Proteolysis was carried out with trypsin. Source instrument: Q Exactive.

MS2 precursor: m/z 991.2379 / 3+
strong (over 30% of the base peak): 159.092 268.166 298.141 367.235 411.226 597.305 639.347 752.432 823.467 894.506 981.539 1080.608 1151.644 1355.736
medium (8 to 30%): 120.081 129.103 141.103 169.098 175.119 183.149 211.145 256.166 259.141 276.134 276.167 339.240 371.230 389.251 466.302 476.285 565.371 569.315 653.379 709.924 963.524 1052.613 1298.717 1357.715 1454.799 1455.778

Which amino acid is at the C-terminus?
Arginine (R).

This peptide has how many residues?
The peptide is 28 residues long.

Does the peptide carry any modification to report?
No reportable modification.

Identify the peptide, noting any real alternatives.
1) IKTIPAELWPLGVVVGFAVSAAIYSITR 0.98

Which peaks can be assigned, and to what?
120.08 [Imm-F]; 141.10 [int(PA-CO)]; 159.09 [Imm-W]; 169.10 [int(PA)]; 175.12 [y1+]; 183.15 [int(IP-CO)]; 211.15 [int(IP)]; 256.17 [int(GVV)]; 259.14 [y2-NH3+]; 268.17 [int(PLG)]; 276.13 [int(GFA)]; 276.17 [y2+]; 298.14 [int(PAE)]; 367.24 [int(PLGV)]; 389.25 [y3+]; 411.23 [int(IPAE)]; 466.30 [int(PLGVV)]; 476.29 [y4+]; 565.37 [int(PLGVVV)]; 597.31 [int(PAELW)]; 639.35 [y5+]; 709.92 [b13++]; 752.43 [y6+]; 823.47 [y7+]; 894.51 [y8+]; 963.52 [y9-H2O+]; 981.54 [y9+]; 1052.61 [b9+]; 1080.61 [y10+]; 1151.64 [y11+]; 1298.72 [y12+]; 1355.74 [y13+]; 1454.80 [y14+]

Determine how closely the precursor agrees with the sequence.
Expected m/z 991.2388; deviation -0.9 ppm.

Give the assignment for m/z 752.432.
m/z 752.432 is y6+: the last 6 residues (IYSITR), charge 1+.